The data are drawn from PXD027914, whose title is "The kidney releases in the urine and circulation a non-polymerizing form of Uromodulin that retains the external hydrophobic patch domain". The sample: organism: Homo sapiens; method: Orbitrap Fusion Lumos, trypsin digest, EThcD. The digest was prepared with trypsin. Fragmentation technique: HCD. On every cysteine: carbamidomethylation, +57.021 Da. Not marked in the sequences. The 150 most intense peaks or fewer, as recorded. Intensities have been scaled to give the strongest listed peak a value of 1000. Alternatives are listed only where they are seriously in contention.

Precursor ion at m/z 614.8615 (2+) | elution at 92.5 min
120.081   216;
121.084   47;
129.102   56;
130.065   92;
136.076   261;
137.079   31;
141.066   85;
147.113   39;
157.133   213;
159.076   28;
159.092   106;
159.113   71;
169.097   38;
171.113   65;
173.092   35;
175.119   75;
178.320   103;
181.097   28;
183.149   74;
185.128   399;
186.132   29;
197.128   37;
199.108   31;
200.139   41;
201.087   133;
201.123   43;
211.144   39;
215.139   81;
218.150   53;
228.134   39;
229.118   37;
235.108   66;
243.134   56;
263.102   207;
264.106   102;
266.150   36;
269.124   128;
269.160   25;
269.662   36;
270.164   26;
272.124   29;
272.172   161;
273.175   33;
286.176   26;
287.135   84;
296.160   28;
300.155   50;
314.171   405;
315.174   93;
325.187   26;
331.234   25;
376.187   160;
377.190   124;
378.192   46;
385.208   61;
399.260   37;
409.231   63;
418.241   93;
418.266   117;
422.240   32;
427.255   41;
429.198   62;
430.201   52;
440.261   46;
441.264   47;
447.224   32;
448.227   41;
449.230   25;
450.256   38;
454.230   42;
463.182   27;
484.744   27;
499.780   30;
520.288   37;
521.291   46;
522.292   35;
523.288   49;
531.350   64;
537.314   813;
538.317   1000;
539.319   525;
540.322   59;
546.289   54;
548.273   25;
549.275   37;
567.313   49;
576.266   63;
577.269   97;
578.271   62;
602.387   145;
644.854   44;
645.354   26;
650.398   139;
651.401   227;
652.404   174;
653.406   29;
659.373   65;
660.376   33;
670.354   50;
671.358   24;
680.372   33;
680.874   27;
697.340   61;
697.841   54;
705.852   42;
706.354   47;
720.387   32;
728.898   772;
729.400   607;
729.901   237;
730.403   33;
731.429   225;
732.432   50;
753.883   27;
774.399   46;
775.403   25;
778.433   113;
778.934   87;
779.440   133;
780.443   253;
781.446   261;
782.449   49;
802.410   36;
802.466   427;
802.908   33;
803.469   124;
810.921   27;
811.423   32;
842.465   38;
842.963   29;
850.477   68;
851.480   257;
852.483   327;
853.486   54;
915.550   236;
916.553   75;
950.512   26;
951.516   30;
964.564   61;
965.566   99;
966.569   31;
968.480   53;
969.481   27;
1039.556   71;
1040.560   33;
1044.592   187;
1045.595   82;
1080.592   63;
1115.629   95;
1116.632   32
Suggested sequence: LAELAEAISIAK
Match confidence: high, 99%
Mods: none
Formula: C55H97N13O18
Theoretical neutral mass: 1227.7075 Da
Backbone bonds with an ion: 11 of 11
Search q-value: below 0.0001
Observed mass: 1227.708 Da
Annotation: 129.102: y1-H2O+; 147.113: y1+; 157.133: a2+; 185.128: b2+; 186.132: b2+ isotope; 200.139: y2-H2O+; 201.123: y2-NH3+; 218.150: y2+; 272.124: internal AEA; 286.176: a3+; 296.160: b3-H2O+; 314.171: b3+; 315.174: b3+ isotope; 331.234: y3+; 385.208: internal AELA; 399.260: a4+; 418.266: y4+; 427.255: b4+; 531.350: y5+; 602.387: y6+; 731.429: y7+; 732.432: y7+ isotope; 802.466: y8+; 803.469: y8+ isotope; 915.550: y9+; 916.553: y9+ isotope; 1044.592: y10+; 1045.595: y10+ isotope; 1115.629: y11+; 1116.632: y11+ isotope